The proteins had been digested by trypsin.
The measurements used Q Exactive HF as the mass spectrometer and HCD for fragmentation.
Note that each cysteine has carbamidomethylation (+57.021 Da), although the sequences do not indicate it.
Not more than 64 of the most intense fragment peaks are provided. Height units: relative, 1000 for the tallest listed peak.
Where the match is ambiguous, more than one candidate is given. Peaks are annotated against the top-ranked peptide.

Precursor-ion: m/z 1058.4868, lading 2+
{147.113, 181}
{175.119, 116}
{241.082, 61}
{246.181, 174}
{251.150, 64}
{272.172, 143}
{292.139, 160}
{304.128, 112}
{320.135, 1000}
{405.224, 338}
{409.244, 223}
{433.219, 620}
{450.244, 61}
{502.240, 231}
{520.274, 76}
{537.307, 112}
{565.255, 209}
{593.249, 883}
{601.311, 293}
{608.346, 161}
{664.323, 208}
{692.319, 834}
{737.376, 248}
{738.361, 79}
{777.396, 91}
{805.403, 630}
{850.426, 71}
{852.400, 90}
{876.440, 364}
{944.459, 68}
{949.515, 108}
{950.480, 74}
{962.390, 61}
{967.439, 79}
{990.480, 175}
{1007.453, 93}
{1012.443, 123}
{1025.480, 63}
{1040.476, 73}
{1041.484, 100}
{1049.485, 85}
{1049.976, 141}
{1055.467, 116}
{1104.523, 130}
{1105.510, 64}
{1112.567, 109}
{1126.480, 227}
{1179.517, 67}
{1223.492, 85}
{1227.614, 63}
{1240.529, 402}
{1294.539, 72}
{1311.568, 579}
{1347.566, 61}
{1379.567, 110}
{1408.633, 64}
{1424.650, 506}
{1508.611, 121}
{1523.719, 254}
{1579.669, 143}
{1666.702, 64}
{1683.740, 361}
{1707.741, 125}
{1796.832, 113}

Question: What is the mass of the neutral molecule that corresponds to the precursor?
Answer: 2114.959 Da, where the mass equals 2 times (m/z − 1.00728).

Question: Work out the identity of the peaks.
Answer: 147.113 y1 +K, 246.181 y2 +V, 409.244 y3 +Y, 537.307 y4 +Q, 608.346 y5 +A, 737.376 y6 +E, 852.400 y7 +D, 1012.443 y8 +C, 1126.480 y9 +N, 1240.529 y10 +N, 1311.568 y11 +A, 1424.650 y12 +L, 1523.719 y13 +V, 1683.740 y14 +C, 1796.832 y15 +L, 967.439 y16^2 +H, 320.135 b3 +[Gln->pyro-Glu]-QAH, 433.219 b4 +L, 593.249 b5 +C, 692.319 b6 +V, 805.403 b7 +L, 876.440 b8 +A, 990.480 b9 +N, 1104.523 b10 +N, 1379.567 b12 +CD, 1508.611 b13 +E, 1579.669 b14 +A, 1707.741 b15 +Q, 520.274 y4-17, 1223.492 y10-17, 1294.539 y11-17, 1666.702 y14-17, 292.139 a3, 405.224 a4, 565.255 a5, 664.323 a6, 1049.485 prec-18^2, 1049.976 prec-17^2, 251.150 internal HL

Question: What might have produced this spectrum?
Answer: [Gln->pyro-Glu]-QAHLCVLANNCDEAQYVK
Estimated confidence: high
Could also be: -

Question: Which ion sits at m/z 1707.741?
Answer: Peak m/z 1707.741 -> b15: the first 15 residues (QAHLCVLANNCDEAQ), charge 1+.

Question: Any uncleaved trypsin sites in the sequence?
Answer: Missed sites: 0.